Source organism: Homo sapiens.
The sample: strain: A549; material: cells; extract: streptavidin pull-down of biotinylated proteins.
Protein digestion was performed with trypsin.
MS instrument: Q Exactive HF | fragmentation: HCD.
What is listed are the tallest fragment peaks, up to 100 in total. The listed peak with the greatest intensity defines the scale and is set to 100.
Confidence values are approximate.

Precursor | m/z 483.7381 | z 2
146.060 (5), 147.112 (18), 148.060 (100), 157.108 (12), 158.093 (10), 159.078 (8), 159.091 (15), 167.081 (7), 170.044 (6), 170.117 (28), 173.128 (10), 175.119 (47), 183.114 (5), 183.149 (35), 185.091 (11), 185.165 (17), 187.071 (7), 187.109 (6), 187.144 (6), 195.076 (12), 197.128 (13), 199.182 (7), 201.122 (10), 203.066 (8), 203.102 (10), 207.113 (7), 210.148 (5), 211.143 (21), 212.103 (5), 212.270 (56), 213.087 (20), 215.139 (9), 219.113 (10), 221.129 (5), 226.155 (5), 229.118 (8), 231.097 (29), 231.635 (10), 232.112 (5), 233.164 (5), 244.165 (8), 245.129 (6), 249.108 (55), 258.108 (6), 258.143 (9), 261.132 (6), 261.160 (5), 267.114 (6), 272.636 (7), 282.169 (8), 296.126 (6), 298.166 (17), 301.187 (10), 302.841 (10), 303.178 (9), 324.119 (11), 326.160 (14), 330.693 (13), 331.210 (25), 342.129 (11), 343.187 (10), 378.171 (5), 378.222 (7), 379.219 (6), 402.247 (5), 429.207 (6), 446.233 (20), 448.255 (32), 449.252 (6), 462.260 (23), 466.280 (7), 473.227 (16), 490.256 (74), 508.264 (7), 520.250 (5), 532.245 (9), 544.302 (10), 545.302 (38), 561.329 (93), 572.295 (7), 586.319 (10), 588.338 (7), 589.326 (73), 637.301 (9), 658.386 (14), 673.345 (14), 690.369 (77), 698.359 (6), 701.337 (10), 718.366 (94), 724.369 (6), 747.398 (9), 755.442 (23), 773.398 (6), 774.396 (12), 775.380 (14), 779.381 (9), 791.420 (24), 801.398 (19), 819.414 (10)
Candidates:
#1 RWFVETE (very likely)
Modified residues: none; Molecular formula: C45H63N11O13; Calculated mass: 965.4607 Da; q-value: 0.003; Protein: Acetyl-CoA carboxylase 2 (ACACB, O00763); Location: 2361-2367; Organism: Homo sapiens; Stretches of unproven order: R1-W2
Fragment assignments: 148.060 = y1 | 718.366 = b5 | 561.329 = a4 | 690.369 = a5 | 490.256 = b3 | 589.326 = b4 | 249.108 = y2 | 231.097 = y2-H2O | 791.420 = a6 | 462.260 = a3 | 801.398 = b6-H2O | 473.227 = b3-NH3 | 159.091 = W immonium | 326.160 = b2-NH3 | 343.187 = b2 | 819.414 = b6 | 701.337 = b5-NH3 | 572.295 = b4-NH3